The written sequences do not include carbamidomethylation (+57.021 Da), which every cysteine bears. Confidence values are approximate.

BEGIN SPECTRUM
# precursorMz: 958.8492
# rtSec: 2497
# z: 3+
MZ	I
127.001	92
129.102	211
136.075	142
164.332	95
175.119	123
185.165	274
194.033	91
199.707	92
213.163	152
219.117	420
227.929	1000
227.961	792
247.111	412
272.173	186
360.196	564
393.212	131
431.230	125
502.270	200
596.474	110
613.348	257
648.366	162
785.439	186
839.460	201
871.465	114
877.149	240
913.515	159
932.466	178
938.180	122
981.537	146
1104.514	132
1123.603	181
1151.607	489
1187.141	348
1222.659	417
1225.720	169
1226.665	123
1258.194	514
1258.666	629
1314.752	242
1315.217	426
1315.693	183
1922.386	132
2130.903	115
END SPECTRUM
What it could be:
#1 M(ox)VLAAAGGVEHQQLLDLAQKHLSSVSR, very likely, 90%
Modified residues: oxidation on M1; Elemental formula: C123H208N38O39S; Error: +2.6 ppm; Explained intensity: 44%; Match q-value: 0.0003; Protein's organism: Mus musculus; Precursor neutral mass: 2873.526 Da
Fragment assignments:
y1	175.119
a2	219.117
b2	247.111
b3	360.196
y7²⁺	393.212
b4	431.230
b5	502.270
y11²⁺	613.348
y6	648.366
y7	785.439
y15-NH3²⁺	839.460
y8	913.515
y21²⁺	1151.607
y22²⁺	1187.141
y23²⁺	1222.659
y11	1225.720
y24²⁺	1258.194

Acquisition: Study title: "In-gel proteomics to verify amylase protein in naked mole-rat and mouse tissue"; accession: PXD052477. Organisms in this study: Mus musculus and Heterocephalus glaber. The sample: extract: in-gel tryptic digest. The digestion used trypsin. The instrument in this experiment was Orbitrap Exploris 480; ions were fragmented by HCD.